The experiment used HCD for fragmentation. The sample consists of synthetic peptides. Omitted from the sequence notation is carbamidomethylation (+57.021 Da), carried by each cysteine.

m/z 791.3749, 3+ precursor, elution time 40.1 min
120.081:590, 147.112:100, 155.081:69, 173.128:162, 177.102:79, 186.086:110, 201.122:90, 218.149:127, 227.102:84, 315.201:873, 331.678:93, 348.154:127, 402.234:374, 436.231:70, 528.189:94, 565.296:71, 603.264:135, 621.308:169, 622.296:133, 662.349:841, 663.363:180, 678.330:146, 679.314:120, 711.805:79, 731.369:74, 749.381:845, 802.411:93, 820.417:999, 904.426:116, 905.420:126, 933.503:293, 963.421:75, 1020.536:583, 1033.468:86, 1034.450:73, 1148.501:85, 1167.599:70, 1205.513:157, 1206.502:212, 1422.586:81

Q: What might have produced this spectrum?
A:
1. GQAGHGLGPEEDGFSLASPYSPAK | high

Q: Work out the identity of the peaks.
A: 120.08 -> F immonium, 147.11 -> y1, 155.08 -> int. GP, 186.09 -> b2, 201.12 -> y2-NH3, 218.15 -> y2, 227.10 -> int. PE, 315.20 -> y3, 331.68 -> y6^2, 348.15 -> int. SPY, 402.23 -> y4, 528.19 -> int. PEEDG, 565.30 -> y5, 603.26 -> b13^2, 621.31 -> b7, 662.35 -> y6, 678.33 -> b8, 711.81 -> b15-NH3^2, 731.37 -> y7-H2O, 749.38 -> y7, 802.41 -> y8-H2O, 820.42 -> y8, 904.43 -> b10, 933.50 -> y9, 1020.54 -> y10, 1033.47 -> b11, 1148.50 -> b12, 1167.60 -> y11, 1205.51 -> b13, 1422.59 -> b15-NH3

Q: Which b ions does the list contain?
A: b2, b7, b8, b10, b11, b12 and b13.

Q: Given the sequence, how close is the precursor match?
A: The mass error is -2.2 ppm, as the calculated m/z is 791.3766.

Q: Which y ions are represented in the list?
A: y1, y2, y3, y4, y5, y6, y7, y8, y9, y10 and y11.